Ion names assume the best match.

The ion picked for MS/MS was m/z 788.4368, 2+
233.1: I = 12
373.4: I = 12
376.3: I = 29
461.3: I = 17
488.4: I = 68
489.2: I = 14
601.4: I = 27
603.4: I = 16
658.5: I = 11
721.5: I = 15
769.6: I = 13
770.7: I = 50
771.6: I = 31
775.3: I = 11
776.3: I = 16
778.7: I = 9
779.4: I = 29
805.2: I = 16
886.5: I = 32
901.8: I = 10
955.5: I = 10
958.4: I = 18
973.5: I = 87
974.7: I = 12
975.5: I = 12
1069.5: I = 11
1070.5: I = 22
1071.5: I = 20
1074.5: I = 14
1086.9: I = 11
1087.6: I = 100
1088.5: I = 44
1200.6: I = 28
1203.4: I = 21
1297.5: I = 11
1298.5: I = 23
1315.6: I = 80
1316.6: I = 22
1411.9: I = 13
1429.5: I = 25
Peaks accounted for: 233.1 [a2], 373.4 [y3], 376.3 [b3], 461.3 [a4], 488.4 [y4], 601.4 [y5], 603.4 [b5], 658.5 [y12^2+], 779.4 [prec-18^2+], 805.2 [b7], 886.5 [y8], 955.5 [y9-18], 958.4 [b9-17], 973.5 [y9], 975.5 [b9], 1069.5 [y10-18], 1070.5 [b10-18 or y10-17], 1087.6 [y10], 1200.6 [y11], 1203.4 [b11], 1298.5 [b12-18 or y12-17], 1315.6 [y12], 1411.9 [b13-18 or y13-17], 1429.5 [b13]
Hits:
1) FIDLNSDGLIDIIK | 99%
PTMs: none
Chemical formula: C72H118N16O23
Precursor mass error: +2.2 ppm
Explained intensity: 70%
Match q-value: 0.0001
Precursor neutral mass: 1574.859 Da

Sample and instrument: The study covers Bathymodiolus thermophilus and Bathymodiolus azoricus. Sample details: material: gill tissue. The enzyme used for digestion was trypsin. Fragments were measured at unit resolution, so match them within 0.5 m/z.